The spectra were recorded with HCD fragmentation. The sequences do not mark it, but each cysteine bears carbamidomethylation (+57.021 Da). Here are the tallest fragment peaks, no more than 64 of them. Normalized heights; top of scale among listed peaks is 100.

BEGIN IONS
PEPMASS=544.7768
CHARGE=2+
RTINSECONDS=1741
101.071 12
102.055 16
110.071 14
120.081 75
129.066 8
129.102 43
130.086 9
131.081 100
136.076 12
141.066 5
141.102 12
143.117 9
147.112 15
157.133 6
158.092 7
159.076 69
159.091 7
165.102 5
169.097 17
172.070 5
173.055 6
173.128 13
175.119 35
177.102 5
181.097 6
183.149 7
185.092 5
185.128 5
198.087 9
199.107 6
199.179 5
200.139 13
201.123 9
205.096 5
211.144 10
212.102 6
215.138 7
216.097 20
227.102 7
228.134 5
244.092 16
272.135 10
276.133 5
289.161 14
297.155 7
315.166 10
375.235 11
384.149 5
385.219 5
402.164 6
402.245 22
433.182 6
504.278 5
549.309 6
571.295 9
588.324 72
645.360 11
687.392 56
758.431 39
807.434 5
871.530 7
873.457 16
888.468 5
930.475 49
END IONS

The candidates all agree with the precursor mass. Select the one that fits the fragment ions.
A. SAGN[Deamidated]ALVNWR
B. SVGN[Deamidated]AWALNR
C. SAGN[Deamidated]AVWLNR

C = SAGN[Deamidated]AVWLNR.

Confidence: near certain
Annotation:
mz,ion
101.071,int. AG-CO
129.066,int. AG
131.081,a2
141.066,b2-H2O
158.092,y1-NH3
159.076,b2
159.091,immonium W
173.055,int. GN[Deamidated]
175.119,y1
198.087,b3-H2O
200.139,int. LN-CO
216.097,b3
228.134,int. LN
244.092,int. AGN[Deamidated]
272.135,y2-NH3
289.161,y2
384.149,b5-H2O
385.219,y3-NH3
402.164,b5
402.245,y3
571.295,y4-NH3
588.324,y4
687.392,y5
758.431,y6
873.457,y7
930.475,y8